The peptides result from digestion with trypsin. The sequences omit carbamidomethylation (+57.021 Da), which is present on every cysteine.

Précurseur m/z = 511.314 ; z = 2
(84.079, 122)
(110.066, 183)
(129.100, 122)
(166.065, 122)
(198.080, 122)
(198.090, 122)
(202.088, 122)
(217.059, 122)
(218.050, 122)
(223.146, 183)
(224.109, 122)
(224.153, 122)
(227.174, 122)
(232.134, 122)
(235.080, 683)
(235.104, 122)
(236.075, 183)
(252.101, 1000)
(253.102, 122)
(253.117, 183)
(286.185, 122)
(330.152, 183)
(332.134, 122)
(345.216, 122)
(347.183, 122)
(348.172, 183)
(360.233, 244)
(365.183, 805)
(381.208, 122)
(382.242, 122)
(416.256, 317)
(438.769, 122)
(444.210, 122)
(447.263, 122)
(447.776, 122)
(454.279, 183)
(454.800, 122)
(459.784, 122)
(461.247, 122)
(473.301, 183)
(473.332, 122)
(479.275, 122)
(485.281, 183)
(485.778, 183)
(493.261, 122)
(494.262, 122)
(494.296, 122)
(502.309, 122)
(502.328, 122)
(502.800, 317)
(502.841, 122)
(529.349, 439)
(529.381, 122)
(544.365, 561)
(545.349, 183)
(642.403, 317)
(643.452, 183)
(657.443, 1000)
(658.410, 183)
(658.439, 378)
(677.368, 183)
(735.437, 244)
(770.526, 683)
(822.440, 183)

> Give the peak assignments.
y3 at 360.233, y4 at 473.332, y5 at 544.365, y6 at 657.443, y7 at 770.526, y8(2+) at 454.279, b2 at 252.101, b3 at 365.183, y1-H2O at 129.100, y2-NH3 at 286.185, b2-NH3 at 235.080, b3-H2O at 347.183, b3-NH3 at 348.172, b4-NH3 at 461.247, a2 at 224.109, precursor-H2O(2+) at 502.309, precursor-NH3(2+) at 502.800, int. II at 227.174, imm(K-NH3) at 84.079, b2 M+1 at 253.102, y6 M+1 at 658.439

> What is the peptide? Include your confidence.
NHIIAIGRK (prob. 99%)

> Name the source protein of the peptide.
YbhB/YbcL family Raf kinase inhibitor-like protein (RGC53_07150, A0AAW8XGI3, Helicobacter pylori), residues 165 to 173; the same sequence is also encoded elsewhere (other genes: 25).